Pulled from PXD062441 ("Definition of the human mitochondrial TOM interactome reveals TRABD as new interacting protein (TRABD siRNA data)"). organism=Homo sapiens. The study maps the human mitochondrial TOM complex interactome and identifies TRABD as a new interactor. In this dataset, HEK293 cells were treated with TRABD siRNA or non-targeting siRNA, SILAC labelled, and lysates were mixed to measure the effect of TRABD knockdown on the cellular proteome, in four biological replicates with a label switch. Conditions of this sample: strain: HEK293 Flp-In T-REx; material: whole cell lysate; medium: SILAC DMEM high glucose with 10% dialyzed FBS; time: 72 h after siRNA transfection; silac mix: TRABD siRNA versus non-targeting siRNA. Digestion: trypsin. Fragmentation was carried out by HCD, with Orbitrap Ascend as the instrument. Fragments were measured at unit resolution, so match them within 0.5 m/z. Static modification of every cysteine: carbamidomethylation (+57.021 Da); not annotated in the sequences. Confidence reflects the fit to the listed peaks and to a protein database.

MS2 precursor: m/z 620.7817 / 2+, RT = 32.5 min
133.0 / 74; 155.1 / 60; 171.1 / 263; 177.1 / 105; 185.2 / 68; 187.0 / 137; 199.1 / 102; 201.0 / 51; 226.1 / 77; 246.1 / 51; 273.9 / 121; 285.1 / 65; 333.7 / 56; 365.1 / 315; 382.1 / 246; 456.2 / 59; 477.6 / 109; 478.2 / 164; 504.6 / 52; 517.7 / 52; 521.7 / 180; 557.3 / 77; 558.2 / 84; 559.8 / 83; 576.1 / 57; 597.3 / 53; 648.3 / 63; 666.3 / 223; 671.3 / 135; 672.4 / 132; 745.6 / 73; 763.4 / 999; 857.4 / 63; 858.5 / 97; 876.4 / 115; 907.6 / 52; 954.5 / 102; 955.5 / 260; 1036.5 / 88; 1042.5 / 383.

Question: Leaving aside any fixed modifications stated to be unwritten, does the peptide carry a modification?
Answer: Yes, this peptide has a heavy SILAC label on R10.

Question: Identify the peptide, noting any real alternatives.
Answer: GFCLPPHCSR(+10) (99%)

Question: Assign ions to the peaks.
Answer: y1 at 185.2, y5 at 666.3, y5^2+ at 333.7, y6 at 763.4, y6^2+ at 382.1, y7 at 876.4, y8 at 1036.5, b3 at 365.1, b4 at 478.2, b6 at 672.4, y5-H2O at 648.3, y7-H2O at 858.5, b2-H2O at 187.0, b5-H2O at 557.3, a2 at 177.1

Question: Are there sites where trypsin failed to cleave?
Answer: Count: 0.